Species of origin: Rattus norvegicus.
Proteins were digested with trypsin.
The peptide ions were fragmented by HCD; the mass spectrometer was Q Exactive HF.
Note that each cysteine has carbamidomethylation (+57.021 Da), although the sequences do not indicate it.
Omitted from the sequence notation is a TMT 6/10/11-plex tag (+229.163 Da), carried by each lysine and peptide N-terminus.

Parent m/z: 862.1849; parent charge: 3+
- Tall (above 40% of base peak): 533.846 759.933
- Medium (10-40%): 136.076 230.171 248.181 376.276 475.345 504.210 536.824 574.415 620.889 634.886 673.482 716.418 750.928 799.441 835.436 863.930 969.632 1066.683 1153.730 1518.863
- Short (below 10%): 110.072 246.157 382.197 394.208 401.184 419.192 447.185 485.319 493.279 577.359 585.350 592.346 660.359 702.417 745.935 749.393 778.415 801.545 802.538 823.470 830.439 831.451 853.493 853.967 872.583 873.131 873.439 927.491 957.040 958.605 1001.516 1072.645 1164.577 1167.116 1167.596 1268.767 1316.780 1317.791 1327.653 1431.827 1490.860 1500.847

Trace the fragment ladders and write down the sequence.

In neutral form, the 3+ precursor at m/z 862.1849 has a mass of 2583.533 Da.

Reading the y ions from the C-terminus, with water plus a proton (19.018) as the start:
y1 376.276: +357.258 = K(+229.16)
y2 475.345: +99.069 = V
y3 574.415: +99.070 = V
y4 673.482: +99.067 = V
y5 801.545: +128.063 = Q
y6 872.583: +71.038 = A
y7 969.632: +97.049 = P
y8 1066.683: +97.051 = P
y10 1316.780: +250.097 = tentatively S + Y, order unknown
Last y ion to whole peptide (MH+): 1267.76 = a gap (residues unknown)

Series: b; read from: N-terminus; start: a proton (1.007):
b? 958.605: +957.598 = a gap (residues unknown)
b? 1072.645: +114.040 = perhaps N, or G + G
b? 1268.767: +196.122 = tentatively P + V, order unknown
b? 1431.827: +163.060 = Y
b? 1518.863: +87.036 = S

These steps get as far as [gap 957.598][gap 114.040][gap 196.122]YSPPAQVVVK, leaving the gaps open.

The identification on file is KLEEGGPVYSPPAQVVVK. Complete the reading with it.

Gap 957.598 -> (tmt)-K(tmt)LEE (957.590)
Gap 114.040 -> GG (114.043)
Gap 196.122 -> PV (196.121)
Whole peptide: calculated 2583.524 Da, measured 2583.533.

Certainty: near certain, 99%
Identified fragments: y8^2+ at 533.846, b10^2+ at 759.933, b8^2+ at 634.886, y8 at 1066.683, b9^2+ at 716.418, Imm-Y at 136.076, b10-H2O^2+ at 750.928, y1 at 376.276, y7 at 969.632, y3 at 574.415, b10 at 1518.863, y2 at 475.345, y4 at 673.482, intact tag at 230.171, b6^2+ at 536.824, b7^2+ at 585.350, b9 at 1431.827, y5 at 801.545, b8 at 1268.767, internal PPAQ at 394.208, b10-H2O at 1500.847, y6 at 872.583, internal PPAQV at 493.279, b6 at 1072.645, y7^2+ at 485.319, y9^2+ at 577.359, y10 M+1 at 1317.791, y10 at 1316.780, internal PPAQVV at 592.346, b4 at 958.605, a10 at 1490.860